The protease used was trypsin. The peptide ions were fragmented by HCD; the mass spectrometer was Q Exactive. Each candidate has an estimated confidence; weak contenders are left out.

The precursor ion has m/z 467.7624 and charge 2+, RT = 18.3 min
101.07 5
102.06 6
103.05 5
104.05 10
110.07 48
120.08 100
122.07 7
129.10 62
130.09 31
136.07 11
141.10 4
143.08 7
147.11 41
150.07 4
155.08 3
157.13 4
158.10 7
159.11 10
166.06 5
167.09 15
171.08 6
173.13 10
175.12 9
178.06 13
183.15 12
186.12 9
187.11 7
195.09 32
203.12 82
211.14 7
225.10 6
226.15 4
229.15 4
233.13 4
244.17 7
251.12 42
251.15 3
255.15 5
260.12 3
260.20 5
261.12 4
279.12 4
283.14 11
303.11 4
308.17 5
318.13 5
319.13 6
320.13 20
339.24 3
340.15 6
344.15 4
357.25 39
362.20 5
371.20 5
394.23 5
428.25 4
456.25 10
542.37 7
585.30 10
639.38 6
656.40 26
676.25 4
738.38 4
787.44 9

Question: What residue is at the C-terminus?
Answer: The residue is lysine (K).

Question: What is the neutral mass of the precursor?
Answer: With 1.00728 as the proton mass, (m/z − 1.00728) × 2 = 933.510 Da.

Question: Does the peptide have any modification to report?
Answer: None to report.

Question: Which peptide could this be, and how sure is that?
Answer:
1. FMNGKPIK (confidence 98%)

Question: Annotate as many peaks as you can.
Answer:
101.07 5 none
102.06 6 none
103.05 5 none
104.05 10 imm. M
110.07 48 none
120.08 100 imm. F
122.07 7 none
129.10 62 y1-H2O
130.09 31 y1-NH3
136.07 11 none
141.10 4 none
143.08 7 none
147.11 41 y1
150.07 4 none
155.08 3 none
157.13 4 none
158.10 7 none
159.11 10 none
166.06 5 none
167.09 15 none
171.08 6 none
173.13 10 none
175.12 9 none
178.06 13 none
183.15 12 none
186.12 9 none
187.11 7 none
195.09 32 none
203.12 82 none
211.14 7 none
225.10 6 none
226.15 4 none
229.15 4 none
233.13 4 none
244.17 7 none
251.12 42 a2
251.15 3 none
255.15 5 none
260.12 3 none
260.20 5 y2
261.12 4 none
279.12 4 b2
283.14 11 none
303.11 4 int MNG
308.17 5 none
318.13 5 none
319.13 6 none
320.13 20 none
339.24 3 y3-H2O
340.15 6 none
344.15 4 none
357.25 39 y3
362.20 5 none
371.20 5 none
394.23 5 y7++
428.25 4 none
456.25 10 none
542.37 7 y5
585.30 10 none
639.38 6 y6-NH3
656.40 26 y6
676.25 4 none
738.38 4 none
787.44 9 y7

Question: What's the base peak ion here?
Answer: Assignment for m/z 120.08: imm. F, i.e. the immonium ion of phenylalanine.

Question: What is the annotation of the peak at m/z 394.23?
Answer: The peak at m/z 394.23 comes from y7++, that is, the last 7 residues (MNGKPIK), charge 2+.

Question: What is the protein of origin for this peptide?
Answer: Plasma membrane ATPase (DASC09_048750, A0AAV5QTI6, Saccharomycopsis crataegensis), residues 867 to 874.

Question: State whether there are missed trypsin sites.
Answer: It has none.